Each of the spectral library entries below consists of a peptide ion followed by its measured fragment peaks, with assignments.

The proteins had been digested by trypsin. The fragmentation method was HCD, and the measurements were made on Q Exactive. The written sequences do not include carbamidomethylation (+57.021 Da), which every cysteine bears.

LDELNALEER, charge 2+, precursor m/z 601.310
84.045	7% <E-H2O immonium>
84.082	8%
86.097	100% <L/I immonium>
101.072	6%
102.056	11% <E immonium>
110.072	6%
120.082	10%
129.103	19%
136.076	16%
147.113	6%
157.134	5%
159.092	5%
175.120	15% <y1>
183.114	13%
187.145	8%
197.129	6%
199.181	5%
201.124	29% <a2>
211.145	5%
215.140	15% <internal EL-CO>
229.119	55% <b2>
243.135	8% <internal EL>
245.078	15% <internal DE>
298.141	4%
304.163	21% <y2>
339.168	4%
358.162	39% <b3>
425.241	5%
433.206	22% <y3>
471.246	5% <b4>
546.291	31% <y4>
617.328	36% <y5>
658.812	4%
714.343	5% <y6-NH3>
731.371	80% <y6>
788.393	6%
844.456	36% <y7>
955.488	5% <y8-H2O>
973.498	33% <y8>
1088.525	28% <y9>
Confidence in the match: confident, 99%